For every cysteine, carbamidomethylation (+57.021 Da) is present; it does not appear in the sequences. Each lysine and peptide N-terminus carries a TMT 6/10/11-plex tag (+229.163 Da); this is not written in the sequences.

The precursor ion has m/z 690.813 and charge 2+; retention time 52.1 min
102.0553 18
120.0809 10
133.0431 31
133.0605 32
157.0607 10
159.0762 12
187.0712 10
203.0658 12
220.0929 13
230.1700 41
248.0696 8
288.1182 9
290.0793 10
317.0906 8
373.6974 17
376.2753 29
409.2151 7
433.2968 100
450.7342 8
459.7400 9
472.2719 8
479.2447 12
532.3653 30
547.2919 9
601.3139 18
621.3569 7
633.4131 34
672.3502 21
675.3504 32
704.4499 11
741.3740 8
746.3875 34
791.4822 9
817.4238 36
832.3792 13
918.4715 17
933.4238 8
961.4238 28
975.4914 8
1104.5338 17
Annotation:
| m/z | ion |
|---|---|
| 133.0605 | y1+ |
| 220.0929 | y2+ |
| 472.2719 | b2+ |
| 601.3139 | b3+ |
| 672.3502 | b4+ |
| 832.3792 | b5+ |
| 961.4238 | b6+ |
| 203.0658 | y2-NH3+ |
| 933.4238 | a6+ |
| 102.0553 | immonium E |
| 133.0431 | immonium C(cam) |
| 230.1700 | cleaved tag |
Candidate: NQEACELSSN [highly likely]
Elemental formula: C51[13C]4H90N15[15N]O23S | Theoretical neutral mass: 1379.6190 Da | Share of listed intensity explained: 32% | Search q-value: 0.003 | Neutral mass: 1379.611 Da | Residues the ladder does not order: N1-Q2, L7-S8

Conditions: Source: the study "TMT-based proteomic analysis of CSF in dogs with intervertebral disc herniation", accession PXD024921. Biological source: Canis lupus familiaris. Experimental condition: material: cerebrospinal fluid; multiplexed groups: intervertebral disc herniation and healthy control, with pooled internal standard. Proteins were proteolysed with trypsin. Acquisition was done on Q Exactive Plus.